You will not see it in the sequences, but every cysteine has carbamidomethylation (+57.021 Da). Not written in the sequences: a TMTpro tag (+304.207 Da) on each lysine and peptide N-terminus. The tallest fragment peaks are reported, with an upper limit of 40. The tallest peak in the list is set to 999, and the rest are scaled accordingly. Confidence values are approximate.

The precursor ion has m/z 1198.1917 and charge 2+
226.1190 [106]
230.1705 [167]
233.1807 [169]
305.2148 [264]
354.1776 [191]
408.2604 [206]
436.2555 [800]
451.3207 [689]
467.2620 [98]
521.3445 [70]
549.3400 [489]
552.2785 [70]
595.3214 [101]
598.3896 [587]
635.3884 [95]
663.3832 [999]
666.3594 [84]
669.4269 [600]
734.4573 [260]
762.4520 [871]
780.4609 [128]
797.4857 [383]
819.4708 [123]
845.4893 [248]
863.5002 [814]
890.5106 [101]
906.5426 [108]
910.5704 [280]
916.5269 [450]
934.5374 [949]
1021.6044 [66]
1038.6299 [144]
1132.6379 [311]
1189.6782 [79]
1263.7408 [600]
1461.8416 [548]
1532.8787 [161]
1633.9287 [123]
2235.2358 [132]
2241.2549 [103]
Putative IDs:
* MLNVTAPTPQQLQAFK 99%
Modifications: only the fixed ones
Monoisotopic mass: 2394.3590 Da
Matched intensity: 94%
Bonds covered: 13 of 15
Observed mass: 2394.369 Da
Fragment annotation: 663.3832 is b(3), 934.5374 is b(6), 762.4520 is b(4), 863.5002 is b(5), 436.2555 is b(1), 451.3207 is y(1), 669.4269 is y(3), 1263.7408 is y(8), 598.3896 is y(2), 1461.8416 is y(10), 549.3400 is b(2), 916.5269 is b(6)-H2O, 797.4857 is y(4), 1132.6379 is b(8), 910.5704 is y(5), 305.2148 is whole tag, 734.4573 is a(4), 845.4893 is b(5)-H2O, 408.2604 is a(1), 354.1776 is PQQ internal, 1532.8787 is y(11), 1038.6299 is y(6), 780.4609 is y(4)-NH3, 1633.9287 is y(12), 906.5426 is a(6), 226.1190 is PQ internal, 595.3214 is PQQLQ internal, 467.2620 is PQQL internal, 635.3884 is a(3), 666.3594 is PQQLQA internal, 1189.6782 is parent-NH3++, 552.2785 is PTPQQ internal, 521.3445 is a(2), 1021.6044 is y(6)-NH3

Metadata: Species: Homo sapiens. Experimental condition: material: cells; health: childhood B cell precursor acute lymphoblastic leukemia; extract: soluble protein after heat treatment; fraction: 56. For digestion, trypsin was used. Precursors were fragmented using HCD; instrument: Q Exactive HF.